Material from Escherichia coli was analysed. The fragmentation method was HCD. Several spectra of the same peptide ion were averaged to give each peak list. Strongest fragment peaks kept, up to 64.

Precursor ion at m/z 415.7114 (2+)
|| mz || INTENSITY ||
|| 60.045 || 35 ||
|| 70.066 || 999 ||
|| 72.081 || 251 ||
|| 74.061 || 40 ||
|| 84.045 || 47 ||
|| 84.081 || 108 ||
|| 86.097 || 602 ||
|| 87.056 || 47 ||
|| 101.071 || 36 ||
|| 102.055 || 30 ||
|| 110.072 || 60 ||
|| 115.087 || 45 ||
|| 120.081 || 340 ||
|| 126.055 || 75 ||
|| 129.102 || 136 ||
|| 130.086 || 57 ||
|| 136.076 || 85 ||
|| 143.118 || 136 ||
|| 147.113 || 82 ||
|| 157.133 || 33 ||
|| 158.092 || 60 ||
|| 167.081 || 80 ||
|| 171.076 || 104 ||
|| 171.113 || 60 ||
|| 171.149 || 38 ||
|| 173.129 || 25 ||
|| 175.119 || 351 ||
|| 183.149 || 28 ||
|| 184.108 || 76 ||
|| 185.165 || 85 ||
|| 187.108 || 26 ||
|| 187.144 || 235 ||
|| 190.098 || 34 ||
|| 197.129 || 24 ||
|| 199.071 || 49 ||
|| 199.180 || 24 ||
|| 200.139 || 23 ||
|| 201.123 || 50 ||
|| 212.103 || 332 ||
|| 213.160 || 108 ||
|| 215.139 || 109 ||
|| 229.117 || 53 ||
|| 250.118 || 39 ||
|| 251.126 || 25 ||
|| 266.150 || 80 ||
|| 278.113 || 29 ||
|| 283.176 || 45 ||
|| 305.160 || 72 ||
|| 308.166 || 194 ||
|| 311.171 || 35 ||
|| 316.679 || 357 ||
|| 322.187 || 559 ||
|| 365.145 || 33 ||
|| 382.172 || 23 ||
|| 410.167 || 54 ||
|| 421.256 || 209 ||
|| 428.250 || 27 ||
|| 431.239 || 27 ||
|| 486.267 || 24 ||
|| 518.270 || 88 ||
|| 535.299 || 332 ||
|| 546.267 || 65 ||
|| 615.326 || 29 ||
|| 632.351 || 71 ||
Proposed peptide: Q[Gln->pyro-Glu]SPNVFR
Estimated probability: 99%
Competing matches: none
Molecular formula: C37H55N11O11; Explained intensity: 62%; Protein match: Tryptophan synthase beta chain (trpB, P0A879); Position in protein: 142-148; Protein's organism: Escherichia coli; Residues whose order the peaks leave open: Q1-S2
Fragment ions: 175.119 y1 +R, 322.187 y2 +F, 421.256 y3 +V, 535.299 y4 +N, 632.351 y5 +P, 316.679 y5²⁺, 199.071 b2 +Q[Gln->pyro-Glu]S, 410.167 b4 +PN, 158.092 y1-NH3, 305.160 y2-NH3, 518.270 y4-NH3, 615.326 y5-NH3, 308.166 y5-NH3²⁺, 278.113 b3-H2O, 84.045 a1, 171.076 a2, 382.172 a4, 184.108 internal PN-CO, 212.103 internal PN, 311.171 internal PNV, 60.045 imm S, 70.066 imm P, 72.081 imm V, 87.056 imm N, 120.081 imm F